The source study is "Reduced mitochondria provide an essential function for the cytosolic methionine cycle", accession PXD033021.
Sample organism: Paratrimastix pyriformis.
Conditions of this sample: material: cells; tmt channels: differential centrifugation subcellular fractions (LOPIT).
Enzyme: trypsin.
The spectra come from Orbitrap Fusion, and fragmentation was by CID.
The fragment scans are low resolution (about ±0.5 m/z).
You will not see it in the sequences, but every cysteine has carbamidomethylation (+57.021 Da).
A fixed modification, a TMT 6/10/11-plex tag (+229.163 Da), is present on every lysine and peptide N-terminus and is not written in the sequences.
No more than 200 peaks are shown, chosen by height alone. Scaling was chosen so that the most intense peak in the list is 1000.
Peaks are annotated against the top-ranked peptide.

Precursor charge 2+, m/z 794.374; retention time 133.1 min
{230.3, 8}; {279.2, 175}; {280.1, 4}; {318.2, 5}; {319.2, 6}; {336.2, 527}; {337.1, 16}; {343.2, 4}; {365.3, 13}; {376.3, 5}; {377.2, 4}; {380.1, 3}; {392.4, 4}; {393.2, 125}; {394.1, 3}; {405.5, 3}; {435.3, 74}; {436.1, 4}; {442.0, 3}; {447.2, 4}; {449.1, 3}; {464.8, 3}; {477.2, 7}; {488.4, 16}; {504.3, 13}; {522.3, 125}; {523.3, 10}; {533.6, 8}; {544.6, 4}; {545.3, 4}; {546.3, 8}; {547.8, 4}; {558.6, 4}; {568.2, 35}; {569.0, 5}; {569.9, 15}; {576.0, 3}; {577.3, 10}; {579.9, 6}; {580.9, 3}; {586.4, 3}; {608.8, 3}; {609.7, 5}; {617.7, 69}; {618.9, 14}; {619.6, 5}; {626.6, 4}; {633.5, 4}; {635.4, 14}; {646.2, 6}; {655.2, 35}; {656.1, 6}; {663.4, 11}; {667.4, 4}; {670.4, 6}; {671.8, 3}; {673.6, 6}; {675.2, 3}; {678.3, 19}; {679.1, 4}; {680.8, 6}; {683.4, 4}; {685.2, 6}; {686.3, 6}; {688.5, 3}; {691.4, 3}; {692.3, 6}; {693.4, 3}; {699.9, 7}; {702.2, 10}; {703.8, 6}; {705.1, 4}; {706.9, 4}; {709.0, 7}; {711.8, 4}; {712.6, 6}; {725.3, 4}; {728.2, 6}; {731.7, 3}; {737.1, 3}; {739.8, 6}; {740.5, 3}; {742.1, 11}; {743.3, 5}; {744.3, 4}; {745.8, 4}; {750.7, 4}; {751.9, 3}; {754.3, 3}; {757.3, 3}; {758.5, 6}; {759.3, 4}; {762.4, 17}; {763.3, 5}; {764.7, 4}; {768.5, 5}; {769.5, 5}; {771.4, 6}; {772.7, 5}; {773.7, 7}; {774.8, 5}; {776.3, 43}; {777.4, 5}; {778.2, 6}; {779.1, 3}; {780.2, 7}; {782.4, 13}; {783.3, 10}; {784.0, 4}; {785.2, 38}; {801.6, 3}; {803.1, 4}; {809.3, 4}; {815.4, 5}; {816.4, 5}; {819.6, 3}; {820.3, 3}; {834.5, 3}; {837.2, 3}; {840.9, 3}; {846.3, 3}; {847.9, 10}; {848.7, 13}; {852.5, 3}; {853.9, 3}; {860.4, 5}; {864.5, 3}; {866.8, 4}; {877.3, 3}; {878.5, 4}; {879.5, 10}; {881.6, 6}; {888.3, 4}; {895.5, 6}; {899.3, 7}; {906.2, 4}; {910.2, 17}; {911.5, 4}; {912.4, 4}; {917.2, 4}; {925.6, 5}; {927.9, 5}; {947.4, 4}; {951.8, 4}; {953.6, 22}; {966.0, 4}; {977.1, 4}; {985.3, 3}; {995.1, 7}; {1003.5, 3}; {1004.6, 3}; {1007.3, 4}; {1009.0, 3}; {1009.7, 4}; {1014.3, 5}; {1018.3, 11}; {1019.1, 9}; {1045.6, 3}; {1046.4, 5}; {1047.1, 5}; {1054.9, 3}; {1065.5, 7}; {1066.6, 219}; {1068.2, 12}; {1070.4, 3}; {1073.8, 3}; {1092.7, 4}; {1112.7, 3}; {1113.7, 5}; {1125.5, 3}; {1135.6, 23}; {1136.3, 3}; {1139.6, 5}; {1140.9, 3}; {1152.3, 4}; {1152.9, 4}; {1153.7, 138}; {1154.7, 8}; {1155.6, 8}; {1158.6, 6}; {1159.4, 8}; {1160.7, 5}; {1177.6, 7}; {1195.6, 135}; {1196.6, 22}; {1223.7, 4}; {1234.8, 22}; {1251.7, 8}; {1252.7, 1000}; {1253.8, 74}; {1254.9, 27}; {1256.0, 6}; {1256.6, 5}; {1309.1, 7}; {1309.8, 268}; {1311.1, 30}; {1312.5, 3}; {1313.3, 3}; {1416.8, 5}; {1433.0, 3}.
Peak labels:
279.2: y2
336.2: y3
435.3: y4
522.3: y5
1195.6: y11
393.2: b1
953.6: b6
1066.6: b7
1153.7: b8
1252.7: b9
1309.8: b10
776.3: b5-NH3
1135.6: b8-H2O
1234.8: b9-H2O
394.1: b1 iso1
436.1: y4 iso1
523.3: y5 iso1
777.4: b5-NH3 iso1
1154.7: b8 iso1
1196.6: y11 iso1
1253.8: b9 iso1
Sequence: YPGMDCISVGPY, 99%
Intensity explained: 72%; Bonds covered: 6 of 11; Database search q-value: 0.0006; From protein: Aminoacyl-histidine dipeptidase (PAPYR_4967, A0ABQ8UIW2); Location: 455-466; Observed mass: 1586.733 Da; Order not shown by the fragments: P2-C6, P11-Y12